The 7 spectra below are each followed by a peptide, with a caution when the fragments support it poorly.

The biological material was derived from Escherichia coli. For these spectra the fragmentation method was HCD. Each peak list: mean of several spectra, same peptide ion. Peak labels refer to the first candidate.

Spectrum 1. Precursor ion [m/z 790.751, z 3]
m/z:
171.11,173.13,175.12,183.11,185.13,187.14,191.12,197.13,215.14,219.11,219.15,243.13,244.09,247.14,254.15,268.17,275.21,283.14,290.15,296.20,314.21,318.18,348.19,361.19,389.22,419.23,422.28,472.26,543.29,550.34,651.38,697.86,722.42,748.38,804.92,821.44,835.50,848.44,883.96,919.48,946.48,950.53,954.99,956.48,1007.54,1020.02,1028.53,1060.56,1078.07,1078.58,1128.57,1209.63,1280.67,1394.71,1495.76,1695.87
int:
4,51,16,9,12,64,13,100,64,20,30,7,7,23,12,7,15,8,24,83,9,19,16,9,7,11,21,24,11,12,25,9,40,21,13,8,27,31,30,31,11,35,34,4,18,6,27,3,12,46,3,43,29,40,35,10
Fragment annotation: y2 at 275.21, y3 at 422.28, y4 at 550.34, y5 at 651.38, y6 at 722.42, y7 at 835.50, y8 at 950.53, y9 at 1078.58, y10 at 1209.63, y11 at 1280.67, b2 at 215.14, b3 at 314.21, y18-H2O 2+ at 946.48, y19-H2O 2+ at 1020.02, b2-H2O at 197.13, b3-H2O at 296.20, a2 at 187.14, internal-IA at 185.13, internal-FA-CO at 191.12, internal-FA at 219.11, internal-VF-CO at 219.15, internal-QD at 244.09, internal-VF at 247.14, internal-FAA at 290.15, internal-VFA at 318.18, internal-TVF at 348.19, internal-FAAA at 361.19, internal-VFAA at 389.22, internal-TVFA at 419.23
Peptide candidates: {"ITVFAAASLTN(+0.98)AMQDIATQFKK": 0.99}
Modified residues: deamidation on N11
Intensity explained: 63%

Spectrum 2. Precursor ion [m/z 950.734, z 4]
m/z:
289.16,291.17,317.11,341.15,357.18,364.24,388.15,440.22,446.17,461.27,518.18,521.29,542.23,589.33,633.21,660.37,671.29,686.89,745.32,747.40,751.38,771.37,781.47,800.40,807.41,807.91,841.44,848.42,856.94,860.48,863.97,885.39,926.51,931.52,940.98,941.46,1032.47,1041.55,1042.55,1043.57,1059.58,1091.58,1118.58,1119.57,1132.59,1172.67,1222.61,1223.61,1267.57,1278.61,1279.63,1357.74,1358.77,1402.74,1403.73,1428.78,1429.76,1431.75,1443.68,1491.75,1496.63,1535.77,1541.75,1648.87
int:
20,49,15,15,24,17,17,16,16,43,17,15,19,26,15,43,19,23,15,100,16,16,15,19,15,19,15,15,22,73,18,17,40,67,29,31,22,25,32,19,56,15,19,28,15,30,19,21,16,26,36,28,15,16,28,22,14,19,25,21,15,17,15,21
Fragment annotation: y3 at 291.17, y5 at 461.27, y6 at 589.33, y7 at 660.37, y8 at 747.40, y9 at 860.48, y10 at 931.52, y11 at 1059.58, y12 at 1172.67, y15 at 1357.74, y16 at 1428.78, b16 2+ at 856.94, y11-NH3 at 1042.55, y11-H2O 2+ at 521.29, b5-NH3 at 542.23, b16-NH3 2+ at 848.42, internal-MENA at 446.17, y11-NH3 13C at 1043.57, y15 13C at 1358.77
Peptide candidates: {"IMENALTANNNKIDAVVASN(+0.98)DATAGGAIQALSAQGLSGK": 0.60, "IMENALTANNN(+0.98)KIDAVVASNDATAGGAIQALSAQGLSGK": 0.10, "IMENALTANN(+0.98)NKIDAVVASNDATAGGAIQALSAQGLSGK": 0.10, "IMENALTAN(+0.98)NNKIDAVVASNDATAGGAIQALSAQGLSGK": 0.05}

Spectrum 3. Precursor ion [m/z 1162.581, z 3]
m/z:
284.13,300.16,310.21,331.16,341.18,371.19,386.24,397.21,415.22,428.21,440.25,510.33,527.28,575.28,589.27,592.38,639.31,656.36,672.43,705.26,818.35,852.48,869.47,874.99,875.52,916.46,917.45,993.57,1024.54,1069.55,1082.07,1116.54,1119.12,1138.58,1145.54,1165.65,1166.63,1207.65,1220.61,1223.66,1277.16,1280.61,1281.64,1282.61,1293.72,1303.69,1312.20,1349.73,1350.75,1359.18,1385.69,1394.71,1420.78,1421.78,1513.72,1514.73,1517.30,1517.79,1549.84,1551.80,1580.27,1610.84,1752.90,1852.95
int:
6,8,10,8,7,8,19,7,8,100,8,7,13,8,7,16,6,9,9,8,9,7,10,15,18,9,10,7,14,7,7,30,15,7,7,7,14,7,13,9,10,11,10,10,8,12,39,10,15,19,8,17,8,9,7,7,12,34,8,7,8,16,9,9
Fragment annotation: y5 at 592.38, y14 at 1349.73, y15 at 1420.78, y19 at 1852.95, y25 2+ at 1220.61, y26 2+ at 1277.16, y16-H2O at 1517.79, y28-NH3 2+ at 1385.69, y30-H2O 2+ at 1513.72, b3-H2O at 310.21, b9-NH3 at 916.46, b9-NH3 13C at 917.45, y14 13C at 1350.75, y15 13C at 1421.78
Peptide candidates: {"ITIGGQEAYLTSDGNLTTN(+0.98)DAGGATAATLDGLFKK": 0.45, "ITIGGQEAYLTSDGN(+0.98)LTTNDAGGATAATLDGLFKK": 0.10}

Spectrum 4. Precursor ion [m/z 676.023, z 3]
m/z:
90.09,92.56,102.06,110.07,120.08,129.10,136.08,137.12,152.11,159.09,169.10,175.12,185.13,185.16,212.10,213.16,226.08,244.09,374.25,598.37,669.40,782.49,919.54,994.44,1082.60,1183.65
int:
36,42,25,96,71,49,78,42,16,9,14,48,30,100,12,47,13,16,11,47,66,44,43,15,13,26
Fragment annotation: y1 at 175.12, y5 at 598.37, y6 at 669.40, y7 at 782.49, y8 at 919.54, y9 at 1082.60, y10 at 1183.65, b2 at 213.16, a2 at 185.16, internal-AP at 169.10, internal-IA at 185.13, internal-PN at 212.10, imm(H) at 110.07, imm(Y) at 136.08
Peptide candidates: {"IVVDCANGATYHIAPNVLR": 0.90}
Modified residues: none
Intensity explained: 66%

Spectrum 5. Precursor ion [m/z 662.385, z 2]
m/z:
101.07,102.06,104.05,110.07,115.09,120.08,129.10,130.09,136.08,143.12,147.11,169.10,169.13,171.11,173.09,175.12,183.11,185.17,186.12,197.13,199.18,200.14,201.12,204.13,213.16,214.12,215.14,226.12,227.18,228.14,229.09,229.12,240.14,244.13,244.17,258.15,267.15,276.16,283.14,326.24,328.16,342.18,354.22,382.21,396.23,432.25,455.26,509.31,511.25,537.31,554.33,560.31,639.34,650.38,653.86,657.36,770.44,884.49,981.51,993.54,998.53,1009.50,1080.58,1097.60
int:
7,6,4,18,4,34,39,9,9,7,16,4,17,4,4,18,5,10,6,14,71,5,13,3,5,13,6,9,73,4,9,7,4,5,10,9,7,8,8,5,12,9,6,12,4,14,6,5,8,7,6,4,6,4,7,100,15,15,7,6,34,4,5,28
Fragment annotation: y1 at 147.11, y2 at 276.16, y4 at 432.25, y5 at 560.31, y6 at 657.36, y7 at 770.44, y8 at 884.49, y9 at 998.53, y10 at 1097.60, b2 at 227.18, b3 at 326.24, b5 at 554.33, y1-H2O at 129.10, y1-NH3 at 130.09, y2-H2O at 258.15, y6-H2O at 639.34, y9-NH3 at 981.51, y10-NH3 at 1080.58, b5-NH3 at 537.31, a2 at 199.18, internal-LV-CO at 185.17, internal-VN-CO at 186.12, internal-NL-CO at 200.14, internal-VE-CO at 201.12, internal-LV at 213.16, internal-VN at 214.12, internal-PQ at 226.12, internal-NL at 228.14, internal-NN at 229.09, internal-VE at 229.12, internal-PQG at 283.14, internal-VNN at 328.16, internal-NNL at 342.18, internal-PQGV at 382.21, internal-LPQG at 396.23, internal-PQGVE at 511.25, imm(Q) at 101.07, imm(E) at 102.06
Peptide candidates: {"ILVNNLPQGVEK": 0.99}
Modified residues: none
Intensity explained: 74%

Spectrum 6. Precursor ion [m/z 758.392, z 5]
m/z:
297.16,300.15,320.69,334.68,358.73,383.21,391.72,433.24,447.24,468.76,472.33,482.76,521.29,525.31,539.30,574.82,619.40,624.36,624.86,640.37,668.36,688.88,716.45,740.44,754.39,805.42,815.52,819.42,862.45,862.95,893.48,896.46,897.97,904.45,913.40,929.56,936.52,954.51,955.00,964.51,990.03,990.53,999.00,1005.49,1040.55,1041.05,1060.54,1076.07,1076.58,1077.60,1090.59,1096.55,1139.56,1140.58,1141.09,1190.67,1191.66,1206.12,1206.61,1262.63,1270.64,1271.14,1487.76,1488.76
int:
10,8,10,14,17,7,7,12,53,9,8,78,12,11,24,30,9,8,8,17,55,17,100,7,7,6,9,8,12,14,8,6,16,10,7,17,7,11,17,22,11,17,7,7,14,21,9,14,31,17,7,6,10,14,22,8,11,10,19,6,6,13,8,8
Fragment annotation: y4 at 472.33, y5 at 619.40, y6 at 716.45, y6 2+ at 358.73, y7 at 815.52, y8 at 929.56, y10 at 1191.66, y12 at 1488.76, y14 2+ at 862.95, y16 2+ at 955.00, y17 2+ at 990.53, y18 2+ at 1041.05, y19 2+ at 1076.58, y20 2+ at 1141.09, y21 2+ at 1206.61, y22 2+ at 1271.14, y24 3+ at 904.45, b4 at 521.29, b5 at 668.36, b5 2+ at 334.68, b6 2+ at 383.21, b7 at 893.48, b7 2+ at 447.24, b8 at 964.51, b8 2+ at 482.76, b9 at 1077.60, b9 2+ at 539.30, b10 2+ at 574.82, b11 2+ at 624.36, b12 2+ at 688.88, b13 2+ at 754.39, y22-NH3 2+ at 1262.63, b16-NH3 2+ at 896.46, a5 at 640.37, a8 at 936.52, internal-PQA at 297.16, internal-AVE at 300.15, b11 2+ 13C at 624.86
Peptide candidates: {"IRHNFPQAIAVEMEATAIAHVC(+57.02)HN(+0.98)FNVPFVVVR": 0.99}
Modified residues: carbamidomethylation on C22 and deamidation on N24
Intensity explained: 75%

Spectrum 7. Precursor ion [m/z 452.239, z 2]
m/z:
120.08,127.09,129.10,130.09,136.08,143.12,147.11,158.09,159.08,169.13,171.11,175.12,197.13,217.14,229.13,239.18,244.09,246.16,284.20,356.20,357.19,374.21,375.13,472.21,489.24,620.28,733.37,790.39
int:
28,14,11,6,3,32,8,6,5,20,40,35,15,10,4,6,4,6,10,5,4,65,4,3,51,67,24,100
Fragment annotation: y1 at 175.12, y2 at 246.16, y3 at 374.21, y4 at 489.24, y5 at 620.28, y6 at 733.37, y7 at 790.39, b2 at 171.11, b3 at 284.20, y1-NH3 at 158.09, y2-NH3 at 229.13, y3-H2O at 356.20, y3-NH3 at 357.19, y4-NH3 at 472.21, a2 at 143.12, internal-DQ at 244.09, internal-MDQ at 375.13
Peptide candidates: {"IGLMDQAR": 0.99}
Modified residues: none
Intensity explained: 79%